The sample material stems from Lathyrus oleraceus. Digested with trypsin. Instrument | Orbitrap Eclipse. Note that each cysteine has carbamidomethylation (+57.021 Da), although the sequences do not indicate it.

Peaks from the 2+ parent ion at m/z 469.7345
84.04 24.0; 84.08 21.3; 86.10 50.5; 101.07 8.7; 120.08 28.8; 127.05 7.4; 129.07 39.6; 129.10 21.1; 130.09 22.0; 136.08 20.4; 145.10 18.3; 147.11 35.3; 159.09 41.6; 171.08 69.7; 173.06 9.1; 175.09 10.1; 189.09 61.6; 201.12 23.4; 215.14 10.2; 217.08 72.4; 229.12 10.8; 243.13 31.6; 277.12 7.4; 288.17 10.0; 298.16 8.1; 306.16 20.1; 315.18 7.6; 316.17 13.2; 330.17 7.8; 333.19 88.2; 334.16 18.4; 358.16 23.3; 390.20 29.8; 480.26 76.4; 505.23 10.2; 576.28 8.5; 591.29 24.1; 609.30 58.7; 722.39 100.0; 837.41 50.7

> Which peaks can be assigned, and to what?
y1 +K (147.11) | y2 +W (333.19) | y3 +F (480.26) | y4 +E (609.30) | y5 +L (722.39) | y6 +D (837.41) | b2 +TD (217.08) | b3 +L (330.17) | y1-H2O (129.10) | y1-NH3 (130.09) | y2-H2O (315.18) | y2-NH3 (316.17) | y4-H2O (591.29) | a2 (189.09) | int DL-CO (201.12) | int LE-CO (215.14) | int DL (229.12) | int LE (243.13) | int EF (277.12) | int FW-CO (306.16) | int FW (334.16) | int DLE (358.16) | int LEF (390.20) | int DLEF (505.23) | int LEFW (576.28) | imm(E-H2O) (84.04) | imm(K-NH3) (84.08) | imm(L/I) (86.10) | imm(F) (120.08) | imm(W) (159.09)

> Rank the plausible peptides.
TDLEFWK (confidence 0.99)

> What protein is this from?
GABA/polyamine transporter (KIW84_055046, A0A9D4WX84, Pisum sativum), residues 167 to 173; it is shared, with other genes numbering 1.

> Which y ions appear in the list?
y1, y2, y3, y4, y5 and y6.

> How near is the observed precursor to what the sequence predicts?
The theoretical value, m/z 469.7345, yields a relative error of -0.1 ppm.

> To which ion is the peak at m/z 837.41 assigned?
For m/z 837.41, the assignment is y6: the last 6 residues (DLEFWK), charge 1+.